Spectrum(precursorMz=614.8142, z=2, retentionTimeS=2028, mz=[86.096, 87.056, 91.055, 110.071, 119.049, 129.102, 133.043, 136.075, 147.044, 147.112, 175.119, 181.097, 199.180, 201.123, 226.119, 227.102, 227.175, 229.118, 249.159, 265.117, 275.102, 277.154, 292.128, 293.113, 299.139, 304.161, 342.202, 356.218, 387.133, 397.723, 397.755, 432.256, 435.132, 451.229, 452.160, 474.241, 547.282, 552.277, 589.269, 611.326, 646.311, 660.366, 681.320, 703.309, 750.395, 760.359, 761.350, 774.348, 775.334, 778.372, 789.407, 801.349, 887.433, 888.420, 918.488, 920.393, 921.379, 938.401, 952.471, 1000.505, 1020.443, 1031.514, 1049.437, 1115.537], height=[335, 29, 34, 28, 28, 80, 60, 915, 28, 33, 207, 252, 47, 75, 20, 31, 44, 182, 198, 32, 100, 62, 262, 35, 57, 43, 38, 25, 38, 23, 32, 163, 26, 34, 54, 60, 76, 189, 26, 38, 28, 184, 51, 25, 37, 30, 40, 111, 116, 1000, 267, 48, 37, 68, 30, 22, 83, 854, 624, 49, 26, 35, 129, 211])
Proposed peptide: IYYELDKER
Confidence: near certain
Chemical formula: C56H85N13O18; Calculated mass: 1227.6136 Da; Error: +0.2 ppm; Intensity explained: 46%; Bond coverage: 8 of 8; From protein: 2-oxoglutarate dehydrogenase complex component E1 (A0A3Q0KF78); Position in protein: 886-894; Measured neutral mass: 1227.614 Da
Fragment matches: Imm-Y 136.075; y7 952.471; Imm-L/I 86.096; y6 789.407; y8 1115.537; y1 175.119; a2 249.159; y5 660.366; internal-LD 229.118; y3 432.256; internal-YE-H2O 275.102; y4 547.282; internal-LD-CO 201.123; b2 277.154; y2 304.161; internal-YE 293.113; internal-YE-CO 265.117
Likely co-fragmented peptide: YQC(+57.02)PETFER, charge 2, m/z 615.27; its peaks: b2 292.128; y3 451.229; b3 452.160; y4 552.277; y5 681.320; y6 778.372; y7 938.401

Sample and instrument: Organism: Schistosoma mansoni. Recorded for this sample: material: esophageal fragment of adult worm; time: adult, 45 days after mouse infection. Cleavage enzyme: trypsin. Spectra were acquired on Q Exactive HF.